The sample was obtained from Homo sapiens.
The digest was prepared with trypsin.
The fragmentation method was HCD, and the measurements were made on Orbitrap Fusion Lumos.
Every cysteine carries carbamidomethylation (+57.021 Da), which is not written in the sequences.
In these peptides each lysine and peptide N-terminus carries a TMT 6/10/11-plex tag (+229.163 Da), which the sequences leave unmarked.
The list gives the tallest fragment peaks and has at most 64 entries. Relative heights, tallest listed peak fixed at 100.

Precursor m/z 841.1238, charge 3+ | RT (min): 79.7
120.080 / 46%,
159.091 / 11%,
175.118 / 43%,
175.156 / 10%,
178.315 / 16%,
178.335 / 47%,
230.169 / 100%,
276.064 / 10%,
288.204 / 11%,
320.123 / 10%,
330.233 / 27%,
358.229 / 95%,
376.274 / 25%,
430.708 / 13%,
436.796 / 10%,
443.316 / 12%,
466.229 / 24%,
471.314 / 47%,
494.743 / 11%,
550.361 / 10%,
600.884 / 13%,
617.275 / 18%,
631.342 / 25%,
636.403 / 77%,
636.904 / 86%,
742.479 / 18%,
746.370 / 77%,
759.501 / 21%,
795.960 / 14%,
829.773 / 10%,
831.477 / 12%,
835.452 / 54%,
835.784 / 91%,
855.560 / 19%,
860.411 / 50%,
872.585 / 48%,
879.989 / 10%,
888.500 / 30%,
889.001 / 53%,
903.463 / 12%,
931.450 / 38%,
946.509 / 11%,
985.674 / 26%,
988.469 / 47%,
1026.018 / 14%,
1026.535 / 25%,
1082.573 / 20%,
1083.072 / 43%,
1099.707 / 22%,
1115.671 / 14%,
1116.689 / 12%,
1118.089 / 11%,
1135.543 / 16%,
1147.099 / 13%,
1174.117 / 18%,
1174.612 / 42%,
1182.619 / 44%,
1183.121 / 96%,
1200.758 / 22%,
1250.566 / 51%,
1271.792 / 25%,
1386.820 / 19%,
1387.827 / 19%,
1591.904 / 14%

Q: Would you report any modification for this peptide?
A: No.

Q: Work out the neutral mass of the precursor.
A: 2520.350 Da, where the mass equals 3 times (m/z − 1.00728).

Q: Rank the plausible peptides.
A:
  QLCDNAGFDATNILNKLR | 99%

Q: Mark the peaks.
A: immonium F = 120.080, y1 = 175.118, tag ion = 230.169, internal-CD = 276.064, y2 = 288.204, internal-GFD = 320.123, a1 = 330.233, b1 = 358.229, y5++ = 436.796, a2 = 443.316, b2 = 471.314, y7++ = 550.361, y8++ = 600.884, b3 = 631.342, y9++ = 636.403, y9++ isotope = 636.904, y4-NH3 = 742.479, b4 = 746.370, y4 = 759.501, y12++ = 795.960, y13++ = 831.477, precursor-NH3+++ = 835.452, precursor-NH3+++ isotope = 835.784, y5-NH3 = 855.560, b5 = 860.411, y5 = 872.585, y14-NH3++ = 879.989, y14++ = 888.500, y14++ isotope = 889.001, b6 = 931.450, y6 = 985.674, b7 = 988.469, y16++ = 1026.018, y17++ = 1082.573, y17++ isotope = 1083.072, y7 = 1099.707, b8 = 1135.543, b17++ = 1174.117, b17++ isotope = 1174.612, y8 = 1200.758, b9 = 1250.566, y9 = 1271.792, y10 = 1386.820, y10 isotope = 1387.827

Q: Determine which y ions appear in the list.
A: y1, y2, y4, y5, y6, y7, y8, y9, y10, y12, y13, y14, y16 and y17.